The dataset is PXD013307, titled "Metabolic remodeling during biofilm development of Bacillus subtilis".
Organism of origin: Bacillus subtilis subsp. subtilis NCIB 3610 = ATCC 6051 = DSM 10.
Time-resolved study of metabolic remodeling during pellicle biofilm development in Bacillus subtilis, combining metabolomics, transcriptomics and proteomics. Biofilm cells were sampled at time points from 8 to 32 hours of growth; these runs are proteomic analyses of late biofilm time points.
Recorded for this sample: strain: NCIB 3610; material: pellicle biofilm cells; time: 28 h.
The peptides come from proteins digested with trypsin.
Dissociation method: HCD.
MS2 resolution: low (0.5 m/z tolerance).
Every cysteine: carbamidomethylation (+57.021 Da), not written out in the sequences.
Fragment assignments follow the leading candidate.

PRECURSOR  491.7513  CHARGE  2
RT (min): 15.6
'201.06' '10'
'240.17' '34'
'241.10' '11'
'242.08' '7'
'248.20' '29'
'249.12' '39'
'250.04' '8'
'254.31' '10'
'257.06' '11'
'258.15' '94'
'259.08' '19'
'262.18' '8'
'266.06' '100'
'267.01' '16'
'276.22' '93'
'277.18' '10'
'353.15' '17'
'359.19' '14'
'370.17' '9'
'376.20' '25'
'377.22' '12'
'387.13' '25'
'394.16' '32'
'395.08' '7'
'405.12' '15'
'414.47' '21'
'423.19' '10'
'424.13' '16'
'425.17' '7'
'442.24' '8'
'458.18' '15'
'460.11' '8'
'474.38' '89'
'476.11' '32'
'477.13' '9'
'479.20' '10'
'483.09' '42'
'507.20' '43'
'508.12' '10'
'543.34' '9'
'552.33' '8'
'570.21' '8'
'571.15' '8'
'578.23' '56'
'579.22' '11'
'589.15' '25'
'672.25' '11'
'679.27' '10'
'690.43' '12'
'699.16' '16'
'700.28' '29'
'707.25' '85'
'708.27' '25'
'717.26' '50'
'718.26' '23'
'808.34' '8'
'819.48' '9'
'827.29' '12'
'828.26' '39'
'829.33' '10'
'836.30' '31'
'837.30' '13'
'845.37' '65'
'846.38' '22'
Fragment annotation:
* 276.22 = y_2 +EK
* 405.12 = y_3 +E
* 476.11 = y_4 +A
* 589.15 = y_5 +L
* 717.26 = y_6 +Q
* 359.19 = y_6 2+
* 845.37 = y_7 +Q
* 423.19 = y_7 2+
* 266.06 = b_2 +HQ
* 394.16 = b_3 +Q
* 507.20 = b_4 +L
* 578.23 = b_5 +A
* 707.25 = b_6 +E
* 836.30 = b_7 +E
* 387.13 = y_3-H2O
* 458.18 = y_4-H2O
* 700.28 = y_6-NH3
* 249.12 = b_2-NH3
* 376.20 = b_3-H2O
* 808.34 = a_7
* 395.08 = b_3 M+1
* 477.13 = y_4 M+1
* 508.12 = b_4 M+1
* 579.22 = b_5 M+1
* 708.27 = b_6 M+1
* 718.26 = y_6 M+1
* 837.30 = b_7 M+1
* 846.38 = y_7 M+1
Best hit: HQQLAEEK
Certainty: confident
PTMs: none
Calculated mass: 981.4880 Da
Explained intensity: 58%
Bond coverage: 7 of 7
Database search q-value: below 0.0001
Protein: FMN reductase (NADPH) (nfrA1, P39605)
Position in protein: 86-93
Observed mass: 981.488 Da
Order not fixed by the main ion series: none